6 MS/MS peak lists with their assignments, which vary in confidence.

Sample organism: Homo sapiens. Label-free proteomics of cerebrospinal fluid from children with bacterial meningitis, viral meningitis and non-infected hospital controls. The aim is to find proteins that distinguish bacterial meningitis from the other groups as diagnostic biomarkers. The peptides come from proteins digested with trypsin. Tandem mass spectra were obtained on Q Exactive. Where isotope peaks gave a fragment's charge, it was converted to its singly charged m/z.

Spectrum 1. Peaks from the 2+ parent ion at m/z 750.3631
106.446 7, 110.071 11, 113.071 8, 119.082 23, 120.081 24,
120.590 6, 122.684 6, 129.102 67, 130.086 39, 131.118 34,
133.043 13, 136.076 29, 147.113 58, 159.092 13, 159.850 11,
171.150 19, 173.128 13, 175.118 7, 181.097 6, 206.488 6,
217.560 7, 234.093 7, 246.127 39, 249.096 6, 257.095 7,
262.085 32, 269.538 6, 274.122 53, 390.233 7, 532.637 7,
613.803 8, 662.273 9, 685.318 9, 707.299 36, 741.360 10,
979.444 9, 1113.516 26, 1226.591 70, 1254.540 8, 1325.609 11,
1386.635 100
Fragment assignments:
147.11	y1 +K
390.23	y4 +SGV
1113.52	y10
1226.59	y11 +L
613.80	y11++
1386.64	y12 +C(+57.02)
274.12	b2 +IC(+57.02)
979.44	b8
1254.54	b11 +MSG
129.10	y1-H2O
130.09	y1-NH3
685.32	y12-NH3++
246.13	a2
741.36	prec-H2O++
133.04	imm. C(cam)
Leading candidate: IC(+57.02)LEDNVLMSGVK and a sodium ion in place of a proton (+21.982 Da), position not fixed by the fragments - 0.90
Protein's organism: Homo sapiens

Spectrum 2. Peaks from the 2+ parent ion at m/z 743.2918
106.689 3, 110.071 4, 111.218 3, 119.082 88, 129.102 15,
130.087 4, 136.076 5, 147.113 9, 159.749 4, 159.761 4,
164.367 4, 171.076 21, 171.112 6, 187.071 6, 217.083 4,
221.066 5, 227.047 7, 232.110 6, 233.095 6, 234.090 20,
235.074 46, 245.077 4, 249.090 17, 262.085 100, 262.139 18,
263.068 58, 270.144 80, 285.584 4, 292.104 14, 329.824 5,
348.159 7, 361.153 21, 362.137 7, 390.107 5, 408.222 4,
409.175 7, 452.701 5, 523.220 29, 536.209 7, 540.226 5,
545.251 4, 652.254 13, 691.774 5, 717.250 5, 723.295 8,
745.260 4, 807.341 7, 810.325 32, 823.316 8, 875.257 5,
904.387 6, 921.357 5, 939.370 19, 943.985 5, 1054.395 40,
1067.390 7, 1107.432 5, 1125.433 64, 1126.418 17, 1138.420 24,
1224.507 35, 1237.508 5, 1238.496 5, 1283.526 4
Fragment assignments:
147.11	y1 +K
723.30	y6
810.33	y7 +S
939.37	y8 +E
1054.40	y9 +D
1125.43	y10 +A
1224.51	y11 +V
262.09	b2 +TC(+57.02)
361.15	b3 +V
129.10	y1-H2O
130.09	y1-NH3
921.36	y8-H2O
1107.43	y10-H2O
234.09	a2
110.07	imm. H
Leading candidate: TC(+57.02)VADESHAGC(+57.02)EK + a sodium ion in place of a proton (+21.982 Da) (site open) - 0.85
Protein's organism: Bos taurus

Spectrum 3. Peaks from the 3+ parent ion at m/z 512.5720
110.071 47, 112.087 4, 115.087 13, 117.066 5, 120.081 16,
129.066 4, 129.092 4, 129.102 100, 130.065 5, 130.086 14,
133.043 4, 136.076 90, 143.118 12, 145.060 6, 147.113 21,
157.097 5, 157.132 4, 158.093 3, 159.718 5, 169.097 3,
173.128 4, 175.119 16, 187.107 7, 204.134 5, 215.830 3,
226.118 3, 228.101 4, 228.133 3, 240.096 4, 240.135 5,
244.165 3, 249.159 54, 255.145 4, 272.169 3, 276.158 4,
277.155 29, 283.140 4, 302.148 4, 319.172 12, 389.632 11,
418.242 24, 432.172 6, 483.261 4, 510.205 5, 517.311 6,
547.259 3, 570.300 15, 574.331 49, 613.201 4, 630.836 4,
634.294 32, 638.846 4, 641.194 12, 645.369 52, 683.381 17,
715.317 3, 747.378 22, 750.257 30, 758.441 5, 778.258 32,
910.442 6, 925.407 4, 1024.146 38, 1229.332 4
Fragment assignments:
175.12	y1 +R
319.17	y3 +SG
418.24	y4 +V
517.31	y5 +V
574.33	y6 +G
645.37	y7 +A
641.19	b6
778.26	b7 +H
389.63	b7++
510.21	b10++ +LAG
158.09	y1-NH3
302.15	y3-NH3
613.20	a6
228.13	int(AGV)
110.07	imm. H
112.09	imm. R-NH3
Leading candidate: C(+39.99)DSHGTHLAGVVSGR - 0.65

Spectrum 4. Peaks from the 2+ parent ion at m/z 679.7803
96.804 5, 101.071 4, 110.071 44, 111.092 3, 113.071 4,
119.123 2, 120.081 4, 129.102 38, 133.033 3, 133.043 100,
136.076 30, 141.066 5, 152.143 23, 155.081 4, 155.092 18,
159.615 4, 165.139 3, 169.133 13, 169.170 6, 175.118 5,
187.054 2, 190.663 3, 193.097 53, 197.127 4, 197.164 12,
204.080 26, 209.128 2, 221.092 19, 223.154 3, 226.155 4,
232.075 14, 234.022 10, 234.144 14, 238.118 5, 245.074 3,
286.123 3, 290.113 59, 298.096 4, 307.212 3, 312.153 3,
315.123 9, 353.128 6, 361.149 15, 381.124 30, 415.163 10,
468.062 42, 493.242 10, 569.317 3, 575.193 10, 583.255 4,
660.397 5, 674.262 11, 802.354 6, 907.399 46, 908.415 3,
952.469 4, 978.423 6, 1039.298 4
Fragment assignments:
234.14	y2 +KS
493.24	y4 +C(+57.02)V
907.40	y8
221.09	b2 +GY
381.12	b3 +C(+57.02)
193.10	a2
353.13	a3
286.12	int(PGM)
415.16	int(PGME)
575.19	int(PGMEC(+57.02))
674.26	int(PGMEC(+57.02)V)
133.04	imm. C(cam)
136.08	imm. Y
Leading candidate: GYC(+57.02)APGMEC(+57.02)VKS - 0.65

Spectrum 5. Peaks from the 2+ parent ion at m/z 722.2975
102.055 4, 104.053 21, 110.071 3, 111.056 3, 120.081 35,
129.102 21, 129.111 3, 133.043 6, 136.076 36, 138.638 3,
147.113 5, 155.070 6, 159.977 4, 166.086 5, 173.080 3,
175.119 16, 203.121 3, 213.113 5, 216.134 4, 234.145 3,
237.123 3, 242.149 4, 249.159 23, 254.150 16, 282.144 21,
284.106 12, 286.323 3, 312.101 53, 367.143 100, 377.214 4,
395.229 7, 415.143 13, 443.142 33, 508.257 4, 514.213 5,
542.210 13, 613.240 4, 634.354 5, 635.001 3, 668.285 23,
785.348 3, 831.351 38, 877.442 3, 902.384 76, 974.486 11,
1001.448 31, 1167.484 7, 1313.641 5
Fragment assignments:
175.12	y1 +R
377.21	y3 +TT
508.26	y4 +M
668.29	y5 +C(+57.02)
831.35	y6 +Y
902.38	y7 +A
1001.45	y8 +V
312.10	b3 +C(+39.99)PA
443.14	b4 +M
542.21	b5 +V
613.24	b6 +A
284.11	a3
415.14	a4
514.21	a5
104.05	imm. M
133.04	imm. C(cam)
136.08	imm. Y
Leading candidate: C(+39.99)PAMVAYC(+57.02)MTTR - 0.70

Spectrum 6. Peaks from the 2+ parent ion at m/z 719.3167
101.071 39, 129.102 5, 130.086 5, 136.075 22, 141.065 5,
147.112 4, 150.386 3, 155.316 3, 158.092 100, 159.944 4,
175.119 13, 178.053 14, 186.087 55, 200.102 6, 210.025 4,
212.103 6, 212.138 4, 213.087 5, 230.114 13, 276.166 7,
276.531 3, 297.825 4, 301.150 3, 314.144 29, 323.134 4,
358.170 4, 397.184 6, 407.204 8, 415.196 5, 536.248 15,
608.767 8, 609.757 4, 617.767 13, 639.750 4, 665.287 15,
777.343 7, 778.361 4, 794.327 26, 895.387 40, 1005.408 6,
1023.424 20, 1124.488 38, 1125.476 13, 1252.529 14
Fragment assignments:
175.12	y1 +R
276.17	y2 +T
407.20	y3 +M
536.25	y4 +E
665.29	y5 +E
794.33	y6 +E
895.39	y7 +T
1023.42	y8 +Q
1124.49	y9 +T
1252.53	y10 +Q
186.09	b2 +(+57.02)-GA
314.14	b3 +Q
415.20	b4 +T
617.77	y10-H2O++
397.18	b4-H2O
158.09	a2
200.10	int(AQ)
212.10	int(QT-H2O)
230.11	int(QT)
301.15	int(AQT)
358.17	int(QTQ)
101.07	imm. Q
Leading candidate: (+57.02)-GAQTQTEEEMTR - 0.70